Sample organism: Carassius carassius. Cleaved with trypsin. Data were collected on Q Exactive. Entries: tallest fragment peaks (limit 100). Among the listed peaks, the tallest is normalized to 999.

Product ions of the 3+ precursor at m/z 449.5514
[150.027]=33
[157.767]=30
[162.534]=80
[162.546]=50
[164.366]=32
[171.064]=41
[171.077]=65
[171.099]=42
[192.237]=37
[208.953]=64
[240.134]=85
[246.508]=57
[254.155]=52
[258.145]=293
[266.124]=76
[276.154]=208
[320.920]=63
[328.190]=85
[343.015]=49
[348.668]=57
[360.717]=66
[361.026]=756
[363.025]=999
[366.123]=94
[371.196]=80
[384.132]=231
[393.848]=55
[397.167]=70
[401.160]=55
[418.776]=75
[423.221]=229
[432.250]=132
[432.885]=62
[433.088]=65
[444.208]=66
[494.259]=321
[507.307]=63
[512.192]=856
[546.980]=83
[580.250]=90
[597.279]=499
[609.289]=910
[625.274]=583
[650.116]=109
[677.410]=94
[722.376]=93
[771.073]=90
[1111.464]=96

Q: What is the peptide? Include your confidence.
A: DMHQILDAFEK
Posterior probability: 99%

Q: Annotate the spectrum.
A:
609.289 → y_5
512.192 → b_4
625.274 → b_5
597.279 → a_5
494.259 → y_4
258.145 → y_2-H2O
384.132 → b_3
423.221 → y_3
276.154 → y_2
366.123 → b_3-H2O
722.376 → y_6
266.124 → internal HQ
397.167 → internal MHQ

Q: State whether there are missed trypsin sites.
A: Missed sites: 0.

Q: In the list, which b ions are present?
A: b3, b4 and b5.

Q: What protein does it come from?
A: Tryptophan--tRNA ligase, cytoplasmic (LOC113080961, A0A6P6NL18, Carassius auratus), residues 138 to 148 (shared; other genes: 1).

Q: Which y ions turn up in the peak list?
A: y2, y3, y4, y5 and y6.